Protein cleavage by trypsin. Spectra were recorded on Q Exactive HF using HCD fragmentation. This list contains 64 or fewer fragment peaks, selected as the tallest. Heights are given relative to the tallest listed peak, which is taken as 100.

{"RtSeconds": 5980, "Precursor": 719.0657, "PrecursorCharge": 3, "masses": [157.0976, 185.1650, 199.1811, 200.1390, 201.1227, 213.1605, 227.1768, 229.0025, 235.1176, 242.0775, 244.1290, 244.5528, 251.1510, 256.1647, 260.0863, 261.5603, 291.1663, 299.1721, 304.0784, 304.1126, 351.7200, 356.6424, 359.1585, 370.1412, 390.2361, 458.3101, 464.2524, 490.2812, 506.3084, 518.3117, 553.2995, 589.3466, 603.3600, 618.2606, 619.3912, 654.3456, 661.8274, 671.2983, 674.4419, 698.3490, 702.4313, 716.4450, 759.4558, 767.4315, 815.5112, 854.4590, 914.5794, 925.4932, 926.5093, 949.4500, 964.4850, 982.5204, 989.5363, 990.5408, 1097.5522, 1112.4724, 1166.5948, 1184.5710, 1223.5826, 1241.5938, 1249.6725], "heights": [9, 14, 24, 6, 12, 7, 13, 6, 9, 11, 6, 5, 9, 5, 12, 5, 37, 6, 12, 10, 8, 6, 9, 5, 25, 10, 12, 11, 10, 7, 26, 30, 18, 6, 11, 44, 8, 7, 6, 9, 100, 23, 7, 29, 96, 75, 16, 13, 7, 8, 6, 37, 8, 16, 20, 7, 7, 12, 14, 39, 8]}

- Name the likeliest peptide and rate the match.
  {"VPHLAAIIVGSDGASLTYVGSK": 0.99}

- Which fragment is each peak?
  157.0976 [int(VG)]; 185.1650 [int(IV-CO)]; 199.1811 [int(II-CO)]; 201.1227 [int(SL)]; 213.1605 [int(IV)]; 227.1768 [int(II)]; 235.1176 [int(PH)]; 242.0775 [int(GSD-H2O)]; 244.1290 [int(VGS)]; 251.1510 [int(HL)]; 256.1647 [int(LAA)]; 260.0863 [int(GSD)]; 291.1663 [y3]; 351.7200 [b7++]; 359.1585 [int(VGSD)]; 390.2361 [y4]; 518.3117 [b5]; 553.2995 [y5]; 589.3466 [b6]; 603.3600 [int(PHLAAI)]; 654.3456 [y6]; 661.8274 [y14-H2O++]; 702.4313 [b7]; 767.4315 [y7]; 815.5112 [b8]; 854.4590 [y8]; 914.5794 [b9]; 925.4932 [y9]; 982.5204 [y10]; 1097.5522 [y11]; 1184.5710 [y12]; 1223.5826 [y13-H2O]; 1241.5938 [y13]

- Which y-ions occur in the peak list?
  y3, y4, y5, y6, y7, y8, y9, y10, y11, y12 and y13.

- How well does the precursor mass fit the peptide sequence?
  Theoretical m/z 719.0634; mass error +3.2 ppm.